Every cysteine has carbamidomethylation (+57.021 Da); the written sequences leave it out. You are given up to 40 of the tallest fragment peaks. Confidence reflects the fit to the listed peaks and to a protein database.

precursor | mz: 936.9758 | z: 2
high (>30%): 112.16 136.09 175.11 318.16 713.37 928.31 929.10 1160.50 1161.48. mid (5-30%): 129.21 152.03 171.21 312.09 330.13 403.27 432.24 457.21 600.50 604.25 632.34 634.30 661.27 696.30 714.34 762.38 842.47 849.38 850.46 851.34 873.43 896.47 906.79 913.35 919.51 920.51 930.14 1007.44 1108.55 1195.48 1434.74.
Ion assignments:
129.21 → a1
175.11 → y1
432.24 → y3
457.21 → a4 or b8^2+
632.34 → y5
696.30 → b6-17
713.37 → b6
714.34 → b6 13C
842.47 → b7
896.47 → b8-17
913.35 → b8
928.31 → precursor-18^2+
1160.50 → y10
1161.48 → y10 13C
Sequences that fit:
#1 RSQILDEAKAEAEQER [probable]
Modifications: none; Theoretical neutral mass: 1871.9337 Da; Precursor error: +1.8 ppm; Matched intensity: 39%; Backbone bonds with an ion: 6 of 15; From protein: ATP synthase subunit b (atpF, P0ABA2); Residues: 83-98

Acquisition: The sample originates from Escherichia coli. The sample: material: cell pellet; medium: Mueller-Hinton II broth; time: overnight culture. Proteolysis: trypsin. Fragmentation: HCD; instrument: Orbitrap Fusion Lumos. Fragment masses are of low resolution, good to about 0.5 m/z.